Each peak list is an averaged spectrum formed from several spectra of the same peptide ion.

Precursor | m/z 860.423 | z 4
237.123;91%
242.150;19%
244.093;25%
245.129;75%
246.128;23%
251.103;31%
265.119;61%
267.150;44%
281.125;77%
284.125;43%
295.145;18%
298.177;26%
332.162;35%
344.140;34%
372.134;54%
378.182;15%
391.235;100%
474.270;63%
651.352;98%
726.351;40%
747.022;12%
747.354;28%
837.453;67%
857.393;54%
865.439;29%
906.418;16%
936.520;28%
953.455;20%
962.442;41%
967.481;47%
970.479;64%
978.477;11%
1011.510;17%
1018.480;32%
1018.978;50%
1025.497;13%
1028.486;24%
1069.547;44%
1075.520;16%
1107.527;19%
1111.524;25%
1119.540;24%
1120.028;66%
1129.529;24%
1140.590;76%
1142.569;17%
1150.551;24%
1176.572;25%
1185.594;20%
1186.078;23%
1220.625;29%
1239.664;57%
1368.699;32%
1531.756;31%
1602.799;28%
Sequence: IQSLTIPNC(cam)ISYDPAYAYEVAVIMHDGLER (prob. 90%)
Monoisotopic mass: 3437.6636 Da
Explained intensity: 30%
Source protein: Pyruvate dehydrogenase E1 component (aceE, P0AFG8)
Taxon: Escherichia coli
Residues whose order the peaks leave open: I1-Q2, S3-D13, A15-A17, V20-A21, H25-D26, G27-R30
Marked peaks: 474.27 y4; 726.35 y6; 857.39 y7; 970.48 y8; 1069.55 y9; 1239.66 y11; 1368.70 y12; 1531.76 y13; 967.48 y17++; 242.15 b2; 1602.80 b14; 953.46 y8-NH3; 284.13 internal DPA; 332.16 internal PAY; 372.13 internal PNC(cam)

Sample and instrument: Sample: Escherichia coli. Fragmentation: HCD.